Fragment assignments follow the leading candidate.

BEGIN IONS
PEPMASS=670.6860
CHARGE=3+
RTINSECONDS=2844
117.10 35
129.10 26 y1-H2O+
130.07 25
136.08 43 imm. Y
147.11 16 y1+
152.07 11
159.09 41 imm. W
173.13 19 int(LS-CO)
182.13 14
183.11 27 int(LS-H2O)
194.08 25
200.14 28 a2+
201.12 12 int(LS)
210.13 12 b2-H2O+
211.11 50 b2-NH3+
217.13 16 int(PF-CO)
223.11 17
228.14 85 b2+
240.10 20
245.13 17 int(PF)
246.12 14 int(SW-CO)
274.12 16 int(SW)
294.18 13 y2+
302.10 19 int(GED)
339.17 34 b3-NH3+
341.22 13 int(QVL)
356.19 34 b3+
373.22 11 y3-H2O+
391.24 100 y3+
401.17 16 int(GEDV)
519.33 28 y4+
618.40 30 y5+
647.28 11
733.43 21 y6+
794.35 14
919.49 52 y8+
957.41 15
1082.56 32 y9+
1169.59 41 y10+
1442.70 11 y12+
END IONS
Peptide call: VQQVLSWSYGEDVKPFK
P(correct): 99%
PTMs: none | Molecular formula: C94H140N22O27 | Calculated mass: 2009.0258 Da | Share of listed intensity explained: 82% | Bond coverage: 12 of 16 | Source protein: TBC1 domain family member 25 (TBC1D25, Q3MII6) | Location: 180-196 | Neutral mass: 2009.036 Da | Order not fixed by the main ion series: V1-Q2, V4-L5, S6-W7, G10-E11

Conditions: The sample was taken from Homo sapiens. Protease for the digest: trypsin. Fragmentation | HCD.